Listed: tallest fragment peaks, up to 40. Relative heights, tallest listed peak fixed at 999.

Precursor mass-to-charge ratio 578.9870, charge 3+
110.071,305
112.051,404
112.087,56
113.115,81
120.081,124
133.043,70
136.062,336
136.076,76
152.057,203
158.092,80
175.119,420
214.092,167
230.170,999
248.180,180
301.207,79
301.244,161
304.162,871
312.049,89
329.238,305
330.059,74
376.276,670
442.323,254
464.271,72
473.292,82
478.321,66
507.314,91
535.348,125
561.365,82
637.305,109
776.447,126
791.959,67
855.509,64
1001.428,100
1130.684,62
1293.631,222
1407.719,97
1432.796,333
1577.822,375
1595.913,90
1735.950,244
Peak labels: 230.170 is tag ion | 304.162 is y2 | 175.119 is y1 | 329.238 is b1 | 442.323 is b2 | 1293.631 is y9 | 301.244 is a1 | 776.447 is y4 | 158.092 is y1-NH3 | 112.087 is immonium R-NH3
Top hit: [TMT6plex]-VLPSSMDK[TMT6plex]DER, 99%
Formula: C68[13C]8H129N17[15N]2O24S; Monoisotopic mass: 1733.9388 Da; Mass error: +0.2 ppm; Cleavages seen: 5 of 10; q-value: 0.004; Protein: Uncharacterized protein KIAA1671 (KIAA1671, Q9BY89); Organism: Homo sapiens; Neutral mass: 1733.939 Da

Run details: Source organism: Homo sapiens. Sample conditions: material: esophageal biopsy; multiplexed: Barrett's esophagus, paired adjacent normal and non-Barrett's control biopsies. The digestion used trypsin. Measured on Q Exactive HF-X. The peak lists were processed by MaxQuant, which moves fragments of known charge to their 1+ m/z.